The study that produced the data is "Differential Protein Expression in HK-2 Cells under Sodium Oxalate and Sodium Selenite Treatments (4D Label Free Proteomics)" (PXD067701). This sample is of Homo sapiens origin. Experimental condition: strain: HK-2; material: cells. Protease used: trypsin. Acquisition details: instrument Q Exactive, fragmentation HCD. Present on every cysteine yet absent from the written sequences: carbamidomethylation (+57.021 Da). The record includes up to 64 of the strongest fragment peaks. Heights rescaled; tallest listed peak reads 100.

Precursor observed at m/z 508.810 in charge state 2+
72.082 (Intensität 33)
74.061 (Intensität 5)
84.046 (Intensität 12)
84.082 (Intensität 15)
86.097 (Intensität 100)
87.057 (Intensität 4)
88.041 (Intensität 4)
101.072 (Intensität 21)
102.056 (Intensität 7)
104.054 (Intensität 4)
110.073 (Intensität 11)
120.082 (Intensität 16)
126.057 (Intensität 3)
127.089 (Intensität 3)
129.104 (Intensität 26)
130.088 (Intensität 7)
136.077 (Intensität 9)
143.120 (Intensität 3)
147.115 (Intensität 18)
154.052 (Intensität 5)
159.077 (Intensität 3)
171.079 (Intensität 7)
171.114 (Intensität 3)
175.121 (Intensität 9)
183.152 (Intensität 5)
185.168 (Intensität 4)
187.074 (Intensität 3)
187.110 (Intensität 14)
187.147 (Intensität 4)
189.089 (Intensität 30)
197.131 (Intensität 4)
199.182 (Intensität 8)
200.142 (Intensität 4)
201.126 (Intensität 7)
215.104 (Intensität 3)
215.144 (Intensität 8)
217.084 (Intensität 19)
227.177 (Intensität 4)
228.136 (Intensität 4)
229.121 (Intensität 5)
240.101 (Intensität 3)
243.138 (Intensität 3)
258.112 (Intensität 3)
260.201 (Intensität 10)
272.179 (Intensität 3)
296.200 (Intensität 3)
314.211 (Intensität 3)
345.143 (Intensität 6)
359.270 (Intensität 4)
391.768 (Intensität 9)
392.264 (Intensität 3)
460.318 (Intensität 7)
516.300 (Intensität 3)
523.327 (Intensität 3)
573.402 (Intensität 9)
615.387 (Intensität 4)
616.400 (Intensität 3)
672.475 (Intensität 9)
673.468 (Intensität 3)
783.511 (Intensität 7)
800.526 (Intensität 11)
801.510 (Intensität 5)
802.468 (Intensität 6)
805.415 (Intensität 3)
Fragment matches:
m/z 147.115: y1 +K
m/z 260.201: y2 +L
m/z 359.270: y3 +V
m/z 460.318: y4 +T
m/z 573.402: y5 +L
m/z 672.475: y6 +V
m/z 800.526: y7 +Q
m/z 217.084: b2 +SE
m/z 345.143: b3 +Q
m/z 129.104: y1-H2O
m/z 130.088: y1-NH3
m/z 783.511: y7-NH3
m/z 391.768: y7-H2O++
m/z 392.264: y7-NH3++
m/z 189.089: a2
m/z 200.142: internal QV-CO
m/z 201.126: internal TV
m/z 228.136: internal QV
m/z 240.101: internal EQ-H2O
m/z 258.112: internal EQ
m/z 296.200: internal VLT-H2O
m/z 314.211: internal VLT
m/z 72.082: immonium V
m/z 74.061: immonium T
m/z 84.046: immonium E-H2O
m/z 84.082: immonium K-NH3
m/z 86.097: immonium L/I
m/z 101.072: immonium Q
m/z 102.056: immonium E
Match: SEQVLTVLK
Conf.: 99%
PTMs: none | Chemical formula: C45H81N11O15 | Monoisotopic mass: 1015.5914 Da | Share of listed intensity explained: 68% | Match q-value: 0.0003 | Protein match: DNA-dependent protein kinase catalytic subunit (PRKDC, P78527) | Specificity: one end was not made by the enzyme